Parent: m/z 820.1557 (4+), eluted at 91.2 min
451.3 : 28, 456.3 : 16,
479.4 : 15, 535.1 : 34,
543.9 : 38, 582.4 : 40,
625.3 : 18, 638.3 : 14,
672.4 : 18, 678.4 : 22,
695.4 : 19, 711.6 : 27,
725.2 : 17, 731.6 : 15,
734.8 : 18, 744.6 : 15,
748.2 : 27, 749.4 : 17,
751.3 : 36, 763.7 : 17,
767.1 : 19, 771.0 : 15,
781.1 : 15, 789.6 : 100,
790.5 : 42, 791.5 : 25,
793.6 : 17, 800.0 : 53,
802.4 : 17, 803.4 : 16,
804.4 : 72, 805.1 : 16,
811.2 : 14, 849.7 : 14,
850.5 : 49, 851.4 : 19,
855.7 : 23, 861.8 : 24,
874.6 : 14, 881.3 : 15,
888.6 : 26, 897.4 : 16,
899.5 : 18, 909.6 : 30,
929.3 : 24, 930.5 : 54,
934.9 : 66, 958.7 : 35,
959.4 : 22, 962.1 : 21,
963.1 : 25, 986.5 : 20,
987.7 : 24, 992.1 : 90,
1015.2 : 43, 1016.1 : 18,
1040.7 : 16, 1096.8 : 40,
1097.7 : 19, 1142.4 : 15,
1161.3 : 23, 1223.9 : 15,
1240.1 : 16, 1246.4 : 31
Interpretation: [+304.2071]-MVHN[+0.9840]GIEYGDM[+15.9949]QLIC[+57.0215]EAYHLMK[+304.2071] (confidence 95%)
PTMs: a TMTpro tag on the N-terminus, deamidation on N4, oxidation on M11, carbamidomethylation on C15 and a TMTpro tag on K22
Molecular formula: C131[13C]14H227N31[15N]4O42S4
Calculated mass: 3276.5937 Da
Error: +0.0 ppm
Backbone bonds with an ion: 15 of 21
Neutral mass: 3276.594 Da
Identified fragments:
451.3 : 28 [y_1], 456.3 : 16 [none],
479.4 : 15 [b_6^2], 535.1 : 34 [b_2],
543.9 : 38 [b_7^2], 582.4 : 40 [y_2],
625.3 : 18 [b_8^2], 638.3 : 14 [none],
672.4 : 18 [b_3], 678.4 : 22 [y_3-NH3 or y_8^2],
695.4 : 19 [y_3], 711.6 : 27 [b_10^2],
725.2 : 17 [none], 731.6 : 15 [y_15^3],
734.8 : 18 [none], 744.6 : 15 [none],
748.2 : 27 [none], 749.4 : 17 [none],
751.3 : 36 [none], 763.7 : 17 [none],
767.1 : 19 [none], 771.0 : 15 [none],
781.1 : 15 [none], 789.6 : 100 [none],
790.5 : 42 [none], 791.5 : 25 [none],
793.6 : 17 [none], 800.0 : 53 [none],
802.4 : 17 [none], 803.4 : 16 [none],
804.4 : 72 [none], 805.1 : 16 [none],
811.2 : 14 [none], 849.7 : 14 [none],
850.5 : 49 [none], 851.4 : 19 [none],
855.7 : 23 [y_11^2], 861.8 : 24 [none],
874.6 : 14 [none], 881.3 : 15 [none],
888.6 : 26 [none], 897.4 : 16 [none],
899.5 : 18 [none], 909.6 : 30 [none],
929.3 : 24 [y_12^2], 930.5 : 54 [none],
934.9 : 66 [none], 958.7 : 35 [none],
959.4 : 22 [none], 962.1 : 21 [b_14^2],
963.1 : 25 [none], 986.5 : 20 [y_13^2],
987.7 : 24 [none], 992.1 : 90 [none],
1015.2 : 43 [y_14^2], 1016.1 : 18 [none],
1040.7 : 16 [none], 1096.8 : 40 [y_15^2],
1097.7 : 19 [none], 1142.4 : 15 [b_17^2],
1161.3 : 23 [y_16^2], 1223.9 : 15 [b_18^2],
1240.1 : 16 [none], 1246.4 : 31 [y_18^2]

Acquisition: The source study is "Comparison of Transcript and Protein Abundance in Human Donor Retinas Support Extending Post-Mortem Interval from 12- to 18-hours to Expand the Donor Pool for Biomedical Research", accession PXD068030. The sample derives from Homo sapiens. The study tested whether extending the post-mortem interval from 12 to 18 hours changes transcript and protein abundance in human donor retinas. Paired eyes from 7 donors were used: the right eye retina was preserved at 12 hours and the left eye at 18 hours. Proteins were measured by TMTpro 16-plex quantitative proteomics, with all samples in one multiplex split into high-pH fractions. Enzyme: trypsin. Fragmentation was carried out by CID, with Orbitrap Eclipse as the instrument. MS2 resolution: low (0.5 m/z tolerance).